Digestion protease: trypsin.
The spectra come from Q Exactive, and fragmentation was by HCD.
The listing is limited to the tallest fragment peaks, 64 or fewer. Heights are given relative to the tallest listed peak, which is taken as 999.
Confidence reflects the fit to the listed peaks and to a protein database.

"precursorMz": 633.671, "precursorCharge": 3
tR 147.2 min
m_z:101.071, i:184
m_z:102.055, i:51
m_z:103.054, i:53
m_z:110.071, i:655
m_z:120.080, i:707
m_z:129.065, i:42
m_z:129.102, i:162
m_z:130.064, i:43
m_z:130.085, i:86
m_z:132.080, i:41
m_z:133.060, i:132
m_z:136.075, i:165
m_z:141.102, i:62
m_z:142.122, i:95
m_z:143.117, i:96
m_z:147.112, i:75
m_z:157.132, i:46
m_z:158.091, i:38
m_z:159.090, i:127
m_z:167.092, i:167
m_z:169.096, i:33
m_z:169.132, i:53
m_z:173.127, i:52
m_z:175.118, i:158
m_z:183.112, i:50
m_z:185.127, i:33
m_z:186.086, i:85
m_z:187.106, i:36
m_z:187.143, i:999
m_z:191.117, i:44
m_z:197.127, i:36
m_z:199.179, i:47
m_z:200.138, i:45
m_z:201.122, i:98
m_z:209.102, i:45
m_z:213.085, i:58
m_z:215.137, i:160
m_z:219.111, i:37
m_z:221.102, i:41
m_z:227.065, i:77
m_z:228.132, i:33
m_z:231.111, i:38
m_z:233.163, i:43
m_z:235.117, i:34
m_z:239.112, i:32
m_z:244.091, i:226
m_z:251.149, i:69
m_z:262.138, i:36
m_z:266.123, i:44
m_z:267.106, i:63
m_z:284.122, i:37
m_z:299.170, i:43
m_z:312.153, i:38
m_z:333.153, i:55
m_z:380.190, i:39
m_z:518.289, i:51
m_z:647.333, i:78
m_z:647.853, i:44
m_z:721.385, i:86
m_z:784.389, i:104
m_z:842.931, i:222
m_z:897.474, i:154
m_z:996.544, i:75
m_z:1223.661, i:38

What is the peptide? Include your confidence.
TIDQFANLVLHETLER, 0.99

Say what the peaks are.
101.071 (imm Q) | 102.055 (imm E) | 110.071 (imm H) | 120.080 (imm F) | 158.091 (y1-NH3) | 175.118 (y1) | 186.086 (internal AN) | 187.143 (a2) | 191.117 (internal FA-CO) | 197.127 (b2-H2O) | 200.138 (internal NL-CO) | 215.137 (b2) | 219.111 (internal FA) | 228.132 (internal NL) | 239.112 (internal HE-CO) | 244.091 (internal DQ) | 251.149 (internal LH) | 267.106 (internal HE) | 299.170 (internal ANL) | 312.153 (b3-H2O) | 333.153 (internal FAN) | 380.190 (internal LHE) | 518.289 (y4) | 647.333 (y5) | 647.853 (y11++) | 721.385 (y12++) | 784.389 (y6) | 842.931 (y14++) | 897.474 (y7) | 996.544 (y8) | 1223.661 (y10)

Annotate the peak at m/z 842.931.
The peak at m/z 842.931 is y14++: the last 14 residues (DQFANLVLHETLER), charge 2+.

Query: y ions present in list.
y1, y4, y5, y6, y7, y8, y10, y11, y12 and y14.

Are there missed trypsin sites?
There are none.